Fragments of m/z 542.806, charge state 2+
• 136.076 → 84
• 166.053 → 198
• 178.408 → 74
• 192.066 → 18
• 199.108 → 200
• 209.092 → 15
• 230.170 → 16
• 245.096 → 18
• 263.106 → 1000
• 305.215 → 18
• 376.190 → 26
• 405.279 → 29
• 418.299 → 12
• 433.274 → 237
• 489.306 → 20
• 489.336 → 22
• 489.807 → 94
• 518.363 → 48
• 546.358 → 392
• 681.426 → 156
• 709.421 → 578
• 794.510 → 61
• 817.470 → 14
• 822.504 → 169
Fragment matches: y1 166.053 | y2 263.106 | y3 376.190 | b1 418.299 | b4 709.421 | b5 822.504 | y2-CH4SO 199.108 | y2-H2O 245.096 | a4 681.426 | a5 794.510 | whole tag 305.215
Candidate: [TMTpro]-IFGSIPM[Oxidation], 0.98
Formula: C44[13C]7H82N8[15N]2O13S; Monoisotopic mass: 1083.5959 Da; Share of listed intensity explained: 70%; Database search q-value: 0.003; Species: Homo sapiens; Observed mass: 1083.597 Da; Cleavage: one end was not made by the enzyme; Stretches of unproven order: F2-S4

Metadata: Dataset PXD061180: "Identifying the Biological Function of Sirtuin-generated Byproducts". Sampled organism(s): Homo sapiens. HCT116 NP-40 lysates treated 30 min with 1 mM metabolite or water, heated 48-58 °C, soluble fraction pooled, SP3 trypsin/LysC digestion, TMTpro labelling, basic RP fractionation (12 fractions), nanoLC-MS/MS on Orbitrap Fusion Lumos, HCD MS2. Recorded for this sample: strain: HCT116; material: cell lysate; extract: soluble fraction after 48-58 °C heat gradient; multiplexed treatments: water control, O-acetyl-ADP-ribose, ADP-ribose, nicotinamide, NAD, AMP (1 mM each). The proteins were cleaved with trypsin. Spectra were acquired by HCD fragmentation; the instrument was Orbitrap Fusion Lumos.